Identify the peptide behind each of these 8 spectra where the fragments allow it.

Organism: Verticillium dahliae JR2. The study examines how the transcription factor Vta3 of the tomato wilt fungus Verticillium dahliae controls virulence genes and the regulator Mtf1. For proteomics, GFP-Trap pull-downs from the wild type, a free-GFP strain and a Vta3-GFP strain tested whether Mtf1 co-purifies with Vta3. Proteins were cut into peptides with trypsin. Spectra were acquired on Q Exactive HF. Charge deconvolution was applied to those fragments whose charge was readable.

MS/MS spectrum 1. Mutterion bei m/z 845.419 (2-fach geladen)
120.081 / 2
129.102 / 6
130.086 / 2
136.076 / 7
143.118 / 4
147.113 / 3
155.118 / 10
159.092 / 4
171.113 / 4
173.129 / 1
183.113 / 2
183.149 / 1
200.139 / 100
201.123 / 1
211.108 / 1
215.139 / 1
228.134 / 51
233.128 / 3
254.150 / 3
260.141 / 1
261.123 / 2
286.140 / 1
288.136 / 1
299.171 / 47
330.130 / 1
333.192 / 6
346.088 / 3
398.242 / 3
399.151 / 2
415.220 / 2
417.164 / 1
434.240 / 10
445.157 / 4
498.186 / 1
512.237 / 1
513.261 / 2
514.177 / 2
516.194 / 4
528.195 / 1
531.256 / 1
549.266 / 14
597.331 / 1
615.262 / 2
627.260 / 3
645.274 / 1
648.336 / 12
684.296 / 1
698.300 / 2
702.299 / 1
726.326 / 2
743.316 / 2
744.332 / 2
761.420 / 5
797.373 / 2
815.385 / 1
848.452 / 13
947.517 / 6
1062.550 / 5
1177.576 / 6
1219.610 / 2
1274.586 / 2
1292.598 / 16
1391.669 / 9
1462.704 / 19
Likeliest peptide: [Carbamidomethyl]-AVAVDDDVSIVDTWK, fair, 70%; alternatively another sequence or form, speculative, 30%
Labelled peaks:
y1-H2O	129.102
y1-NH3	130.086
int(VA-CO)	143.118
y1	147.113
Imm-W	159.092
int(VA)	171.113
int(SI-CO)	173.129
int(SI-H2O)	183.113
a2	200.139
int(SI)	201.123
b2	228.134
int(TW-CO)	260.141
int(AVD)	286.140
int(TW)	288.136
b3	299.171
int(VDD)	330.130
y2	333.192
int(DDD)	346.088
b4	398.242
int(DVSI)	415.220
int(DDVS)	417.164
y3	434.240
int(VDDD)	445.157
y4-H2O	531.256
y4	549.266
y5	648.336
b7	743.316
y6	761.420
y7	848.452
y8	947.517
y9	1062.550
y10	1177.576
y11-H2O	1274.586
y11	1292.598
y12	1391.669
y13	1462.704

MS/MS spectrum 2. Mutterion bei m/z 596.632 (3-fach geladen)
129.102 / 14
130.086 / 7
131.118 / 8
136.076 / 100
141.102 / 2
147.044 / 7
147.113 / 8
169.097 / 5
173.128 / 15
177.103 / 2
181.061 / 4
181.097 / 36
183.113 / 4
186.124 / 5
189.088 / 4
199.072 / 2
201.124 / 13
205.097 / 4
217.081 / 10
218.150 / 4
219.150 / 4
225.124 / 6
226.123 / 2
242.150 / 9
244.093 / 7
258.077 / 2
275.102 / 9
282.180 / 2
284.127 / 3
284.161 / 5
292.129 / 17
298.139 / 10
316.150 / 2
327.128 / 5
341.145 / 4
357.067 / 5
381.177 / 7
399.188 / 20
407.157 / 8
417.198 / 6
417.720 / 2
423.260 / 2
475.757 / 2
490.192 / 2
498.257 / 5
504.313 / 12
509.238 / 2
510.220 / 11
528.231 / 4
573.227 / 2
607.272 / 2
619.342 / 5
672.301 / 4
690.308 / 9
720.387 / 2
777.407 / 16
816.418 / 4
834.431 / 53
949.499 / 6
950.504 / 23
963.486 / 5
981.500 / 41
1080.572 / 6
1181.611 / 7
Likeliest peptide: YQDTVTVFGGTDK[Carbamidomethyl]TAK, fair, 70%; alternatively another sequence or form, speculative, 30%
Labelled peaks:
y1-H2O	129.102
y1-NH3	130.086
Imm-Y	136.076
y1	147.113
int(FG-CO)	177.103
int(DT-CO)	189.088
int(DT-H2O)	199.072
y2-NH3	201.124
int(FG)	205.097
int(DT)	217.081
y2	218.150
int(QD)	244.093
b2-NH3	275.102
b2	292.129
int(DTV-H2O)	298.139
int(DTV)	316.150
b3	407.157
int(DTVT)	417.198
y8²⁺	417.720
b4-H2O	490.192
y4	504.313
b5	607.272
y5	619.342
b6-H2O	690.308
y6	720.387
y7	777.407
y8-H2O	816.418
y8	834.431
y9-H2O	963.486
y9	981.500
y10	1080.572
y11	1181.611

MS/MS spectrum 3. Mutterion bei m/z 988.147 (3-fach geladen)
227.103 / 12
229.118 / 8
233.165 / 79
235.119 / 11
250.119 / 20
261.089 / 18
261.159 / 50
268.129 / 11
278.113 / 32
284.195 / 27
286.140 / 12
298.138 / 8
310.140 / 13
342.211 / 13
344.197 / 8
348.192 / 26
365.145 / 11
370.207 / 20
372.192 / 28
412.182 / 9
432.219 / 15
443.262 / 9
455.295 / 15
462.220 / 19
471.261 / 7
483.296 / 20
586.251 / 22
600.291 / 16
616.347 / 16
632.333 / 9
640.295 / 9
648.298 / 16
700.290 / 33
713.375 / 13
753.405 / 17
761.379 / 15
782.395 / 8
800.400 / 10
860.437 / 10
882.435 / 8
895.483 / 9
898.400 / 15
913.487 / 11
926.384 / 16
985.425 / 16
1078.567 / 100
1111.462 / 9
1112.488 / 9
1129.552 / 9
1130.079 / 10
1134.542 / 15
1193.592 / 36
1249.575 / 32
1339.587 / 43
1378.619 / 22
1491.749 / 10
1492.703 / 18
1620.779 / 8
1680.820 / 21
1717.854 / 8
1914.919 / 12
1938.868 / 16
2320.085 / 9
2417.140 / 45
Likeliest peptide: FISPTPPDFENPEANIDPVEHHLSIF, good, 90%
Modified residues: none; Matched intensity: 45%; Backbone bonds with an ion: 10 of 25; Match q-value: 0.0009
Labelled peaks:
a2	233.165
b2	261.159
int(SPT-H2O)	268.129
int(SPT)	286.140
int(PEA)	298.138
int(PPD)	310.140
b3	348.192
int(NPEA)	412.182
int(PPDFE)	586.251
int(PVEHH)	600.291
y5	616.347
int(PEANID)	640.295
int(PPDFEN)	700.290
int(PVEHHL)	713.375
y6	753.405
y9	1078.567
y10	1193.592
y13	1491.749
y15	1717.854
y20	2320.085
y21	2417.140

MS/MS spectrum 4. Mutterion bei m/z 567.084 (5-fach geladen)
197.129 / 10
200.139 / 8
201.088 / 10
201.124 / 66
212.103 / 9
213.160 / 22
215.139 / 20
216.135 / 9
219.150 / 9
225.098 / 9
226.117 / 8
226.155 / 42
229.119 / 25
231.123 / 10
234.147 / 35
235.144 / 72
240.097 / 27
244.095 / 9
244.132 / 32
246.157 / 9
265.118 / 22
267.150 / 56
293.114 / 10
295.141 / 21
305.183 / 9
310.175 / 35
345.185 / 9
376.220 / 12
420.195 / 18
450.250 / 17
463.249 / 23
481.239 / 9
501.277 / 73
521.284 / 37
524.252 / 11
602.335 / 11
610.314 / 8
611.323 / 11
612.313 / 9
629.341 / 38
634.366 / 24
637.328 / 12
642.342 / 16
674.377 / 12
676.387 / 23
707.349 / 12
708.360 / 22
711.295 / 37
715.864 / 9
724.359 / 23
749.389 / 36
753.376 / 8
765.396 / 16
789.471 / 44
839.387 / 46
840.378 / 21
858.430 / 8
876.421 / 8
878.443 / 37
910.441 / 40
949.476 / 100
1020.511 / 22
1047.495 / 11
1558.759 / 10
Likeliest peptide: VYEQHSGKWWVASPKHWNFSAASK picked at isotope +1, firm, 98%
Modified residues: none; Matched intensity: 21%; Backbone bonds with an ion: 12 of 23; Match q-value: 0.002
Labelled peaks:
y2-H2O	216.135
y2	234.147
a2	235.144
y3	305.183
y4	376.220
y5	463.249
y9²⁺	524.252
y6	610.314
y7-NH3	707.349
y13²⁺	715.864
y7	724.359
y14²⁺	765.396
y15²⁺	858.430
y8	910.441
y9	1047.495
b13	1558.759

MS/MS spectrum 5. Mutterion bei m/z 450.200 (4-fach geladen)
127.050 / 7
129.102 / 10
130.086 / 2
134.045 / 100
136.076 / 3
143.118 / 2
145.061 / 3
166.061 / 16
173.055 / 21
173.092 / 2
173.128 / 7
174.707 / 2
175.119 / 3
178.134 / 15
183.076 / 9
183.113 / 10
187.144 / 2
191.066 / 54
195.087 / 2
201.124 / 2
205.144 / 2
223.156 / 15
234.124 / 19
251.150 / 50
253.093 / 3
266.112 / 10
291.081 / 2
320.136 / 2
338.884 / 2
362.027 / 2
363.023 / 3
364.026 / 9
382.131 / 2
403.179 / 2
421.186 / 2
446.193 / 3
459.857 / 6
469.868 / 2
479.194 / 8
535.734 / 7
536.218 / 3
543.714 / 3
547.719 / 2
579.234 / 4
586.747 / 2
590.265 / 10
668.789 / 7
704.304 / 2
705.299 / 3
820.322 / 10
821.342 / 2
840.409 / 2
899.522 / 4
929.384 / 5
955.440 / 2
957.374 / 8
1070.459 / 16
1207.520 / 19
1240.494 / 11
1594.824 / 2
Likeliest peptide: LHGNRFDDDHEATVGN[Deamidated], tentative, 60%; alternatively another sequence or form, tentative, 40%
Labelled peaks:
y1	134.045
y2-H2O	173.055
int(AT)	173.092
int(TV-CO)	173.128
int(TV-H2O)	183.113
y2	191.066
int(HG)	195.087
int(TV)	201.124
a2	223.156
b2	251.150
int(DH)	253.093
b10³⁺	403.179
b11³⁺	446.193
b12³⁺	469.868
b9²⁺	535.734
b11²⁺	668.789
b12²⁺	704.304
b7	840.409
b8	955.440
b9	1070.459
b10	1207.520

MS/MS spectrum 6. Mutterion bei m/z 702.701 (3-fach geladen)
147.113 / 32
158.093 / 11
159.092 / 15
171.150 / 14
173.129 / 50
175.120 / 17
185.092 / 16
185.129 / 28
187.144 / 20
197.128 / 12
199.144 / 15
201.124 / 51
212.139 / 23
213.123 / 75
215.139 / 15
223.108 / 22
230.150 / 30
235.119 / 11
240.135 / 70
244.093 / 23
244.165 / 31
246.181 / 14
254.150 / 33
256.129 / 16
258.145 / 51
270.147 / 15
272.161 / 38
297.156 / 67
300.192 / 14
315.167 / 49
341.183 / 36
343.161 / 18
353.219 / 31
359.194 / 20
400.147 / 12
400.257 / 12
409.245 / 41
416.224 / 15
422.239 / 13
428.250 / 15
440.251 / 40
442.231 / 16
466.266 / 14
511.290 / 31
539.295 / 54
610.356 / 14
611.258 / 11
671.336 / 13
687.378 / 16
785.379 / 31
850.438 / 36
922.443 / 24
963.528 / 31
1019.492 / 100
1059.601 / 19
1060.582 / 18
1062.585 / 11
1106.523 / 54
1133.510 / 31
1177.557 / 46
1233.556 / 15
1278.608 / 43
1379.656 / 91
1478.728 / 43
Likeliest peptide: [Carbamidomethyl]-LSGLTVVTTASPHNFDYVK, fair, 70%; alternatively another sequence or form, speculative, 30%
Labelled peaks:
y1	147.113
int(VV-CO)	171.150
int(TV-CO)	173.129
int(SP)	185.092
int(LT-CO)	187.144
int(LT-H2O)	197.128
int(VV)	199.144
int(TV)	201.124
int(LT)	215.139
a2	230.150
int(PH)	235.119
b2-H2O	240.135
y2	246.181
int(GLT-H2O)	254.150
int(ASP)	256.129
b2	258.145
int(GLT)	272.161
b3-H2O	297.156
int(TVV)	300.192
b3	315.167
int(SGLT)	359.194
a4	400.257
y3	409.245
b4	428.250
b5-H2O	511.290
b6-H2O	610.356
int(PHNFD)	611.258
y5	671.336
y6	785.379
y7	922.443
y8	1019.492
y9	1106.523
y10	1177.557
y11	1278.608
y12	1379.656
y13	1478.728

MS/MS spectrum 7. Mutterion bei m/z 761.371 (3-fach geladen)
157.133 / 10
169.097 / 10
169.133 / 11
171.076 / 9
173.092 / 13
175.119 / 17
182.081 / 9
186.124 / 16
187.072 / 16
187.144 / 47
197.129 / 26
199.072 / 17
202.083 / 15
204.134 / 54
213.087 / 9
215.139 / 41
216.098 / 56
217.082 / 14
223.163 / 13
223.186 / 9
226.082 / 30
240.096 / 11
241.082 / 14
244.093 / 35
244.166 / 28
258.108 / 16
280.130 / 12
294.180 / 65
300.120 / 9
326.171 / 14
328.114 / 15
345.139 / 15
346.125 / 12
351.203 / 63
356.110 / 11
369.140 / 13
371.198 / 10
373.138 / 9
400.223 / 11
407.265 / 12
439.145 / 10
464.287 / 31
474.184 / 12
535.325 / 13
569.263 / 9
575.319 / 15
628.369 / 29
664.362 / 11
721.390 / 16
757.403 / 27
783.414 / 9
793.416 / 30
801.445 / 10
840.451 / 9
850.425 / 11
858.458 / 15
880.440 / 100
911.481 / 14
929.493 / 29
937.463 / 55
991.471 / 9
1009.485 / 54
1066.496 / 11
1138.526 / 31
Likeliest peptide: LTEK[Carbamidomethyl]VETATNEESEEQLFK, fair, 65%; alternatively LTE[Carbamidomethyl]KVETATNEESEEQLFK, speculative, 5%; alternatively another sequence or form, speculative, 30%
The site of the modification is ambiguous.
Labelled peaks, taking the likeliest candidate:
int(TA)	173.092
a2	187.144
b2-H2O	197.129
int(ES-H2O)	199.072
y3²⁺	204.134
b2	215.139
int(TN)	216.098
int(ES)	217.082
int(NE-H2O)	226.082
int(EQ-H2O)	240.096
int(NE)	244.093
int(EQ)	258.108
y2	294.180
b3-H2O	326.171
int(EES-H2O)	328.114
int(TNE)	345.139
int(EES)	346.125
int(NEE)	373.138
y3	407.265
int(TNEE)	474.184
y4	535.325
b5	628.369
y5	664.362
b6	757.403
y6	793.416
b7-H2O	840.451
b7	858.458
y7	880.440
b8-H2O	911.481
b8	929.493
y8-H2O	991.471
y8	1009.485
y9	1138.526

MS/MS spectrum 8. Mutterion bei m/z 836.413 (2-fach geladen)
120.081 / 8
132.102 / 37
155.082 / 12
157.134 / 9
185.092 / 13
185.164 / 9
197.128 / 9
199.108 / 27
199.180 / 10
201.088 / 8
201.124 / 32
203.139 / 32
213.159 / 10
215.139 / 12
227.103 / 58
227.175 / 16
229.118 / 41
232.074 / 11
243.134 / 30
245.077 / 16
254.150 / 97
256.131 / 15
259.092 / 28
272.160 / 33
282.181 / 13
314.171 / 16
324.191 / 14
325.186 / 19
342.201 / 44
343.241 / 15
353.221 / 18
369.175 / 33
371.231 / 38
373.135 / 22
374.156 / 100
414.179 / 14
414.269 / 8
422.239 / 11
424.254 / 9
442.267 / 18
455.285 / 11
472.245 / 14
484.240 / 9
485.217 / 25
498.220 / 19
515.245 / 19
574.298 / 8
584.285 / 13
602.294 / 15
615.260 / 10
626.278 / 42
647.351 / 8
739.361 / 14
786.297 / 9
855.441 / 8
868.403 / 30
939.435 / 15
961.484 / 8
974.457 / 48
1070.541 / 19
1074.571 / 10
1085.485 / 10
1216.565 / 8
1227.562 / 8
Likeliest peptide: ASLVAC[Carbamidomethyl]PGVDEQLEAL, firm, 99%
Modified residues: carbamidomethylation on C6; Matched intensity: 38%; Backbone bonds with an ion: 8 of 15; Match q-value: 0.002
Labelled peaks:
y1	132.102
y2	203.139
b3-H2O	254.150
b3	272.160
y3-H2O	314.171
b4-H2O	353.221
int(PGVD)	369.175
b4	371.231
int(DEQ)	373.135
int(C[Carbamidomethyl]PGV)	414.179
a5	414.269
b5-H2O	424.254
b5	442.267
int(PGVDE)	498.220
a6	574.298
b6-H2O	584.285
b6	602.294
int(PGVDEQ)	626.278
b9	855.441
y10	1070.541
b12	1227.562